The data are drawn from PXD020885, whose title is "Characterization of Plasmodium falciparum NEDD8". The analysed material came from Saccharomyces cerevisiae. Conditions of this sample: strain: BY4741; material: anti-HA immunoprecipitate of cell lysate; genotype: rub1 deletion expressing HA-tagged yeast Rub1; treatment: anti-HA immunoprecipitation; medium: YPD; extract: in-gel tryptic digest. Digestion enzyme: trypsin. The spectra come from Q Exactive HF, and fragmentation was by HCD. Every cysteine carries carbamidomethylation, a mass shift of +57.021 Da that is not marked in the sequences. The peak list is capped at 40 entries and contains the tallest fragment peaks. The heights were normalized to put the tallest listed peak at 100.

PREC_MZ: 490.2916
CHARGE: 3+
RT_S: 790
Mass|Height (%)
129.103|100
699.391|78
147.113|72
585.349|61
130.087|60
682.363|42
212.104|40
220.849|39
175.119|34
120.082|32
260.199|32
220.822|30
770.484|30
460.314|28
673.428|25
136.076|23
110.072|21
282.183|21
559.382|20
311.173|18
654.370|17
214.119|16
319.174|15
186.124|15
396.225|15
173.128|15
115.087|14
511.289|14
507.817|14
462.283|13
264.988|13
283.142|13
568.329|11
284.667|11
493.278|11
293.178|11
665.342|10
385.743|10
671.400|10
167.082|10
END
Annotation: y1 = 147.113, y2 = 260.199, y4 = 460.314, y5 = 559.382, y6 = 673.428, y7 = 770.484, y7++ = 385.743, b5 = 585.349, b5++ = 293.178, b6 = 699.391, y1-H2O = 129.103, y1-NH3 = 130.087, b5-NH3++ = 284.667, b6-NH3 = 682.363, a6 = 671.400, int VN-CO = 186.124, int NP = 212.104, int VN = 214.119, int PNV = 311.173, int PNVSL = 511.289
Proposed peptide: SKRVNNPNVSLIK
Est. probability: 0.99
Molecular formula: C63H113N21O19
Precursor mass error: +0.6 ppm
Matched intensity: 65%
Bond coverage: 7 of 12
Observed mass: 1467.853 Da